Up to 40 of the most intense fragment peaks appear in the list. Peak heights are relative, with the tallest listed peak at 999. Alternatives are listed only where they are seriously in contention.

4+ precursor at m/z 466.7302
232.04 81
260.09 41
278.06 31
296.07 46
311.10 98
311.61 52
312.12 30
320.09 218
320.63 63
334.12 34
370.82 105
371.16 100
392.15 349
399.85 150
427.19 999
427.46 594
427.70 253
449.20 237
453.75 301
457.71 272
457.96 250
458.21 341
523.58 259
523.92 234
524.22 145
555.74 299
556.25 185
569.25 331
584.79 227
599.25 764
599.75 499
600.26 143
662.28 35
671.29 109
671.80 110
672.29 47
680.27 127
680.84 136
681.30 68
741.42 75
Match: ASHGNSLSHRAPGSIGC[+57.0215]R 0.90
Chemical formula: C74H122N30O25S
Precursor mass error: -0.1 ppm
Matched intensity: 30%
Backbone bonds with an ion: 7 of 17
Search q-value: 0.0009
Protein: Large ribosomal subunit protein uL3 (rplC, A0A1E7YTU7)
Organism: Acidithiobacillus caldus
Order not fixed by the main ion series: A1-S2, G4-L7, H9-R10, A11-S14, G16-R18
Fragment ions: 392.15: y3 | 555.74: y10(2+) | 371.16: y10(3+) | 599.25: y11(2+) | 569.25: y16(3+) | 296.07: b3 | 334.12: b7(2+) | 524.22: b10(2+) | 680.27: b14(2+) | 449.20: b5-H2O | 671.29: b14-H2O(2+)

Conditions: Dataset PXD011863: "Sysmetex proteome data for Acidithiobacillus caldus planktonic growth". Species of origin: Acidithiobacillus caldus. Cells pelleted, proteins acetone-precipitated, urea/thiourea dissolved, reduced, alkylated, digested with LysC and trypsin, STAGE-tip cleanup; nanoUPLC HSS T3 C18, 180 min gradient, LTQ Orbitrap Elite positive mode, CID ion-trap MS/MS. Sample conditions: material: planktonic cells. Protease: trypsin. Tandem mass spectra were obtained on LTQ Orbitrap Elite. Fragment masses are of low resolution, good to about 0.5 m/z.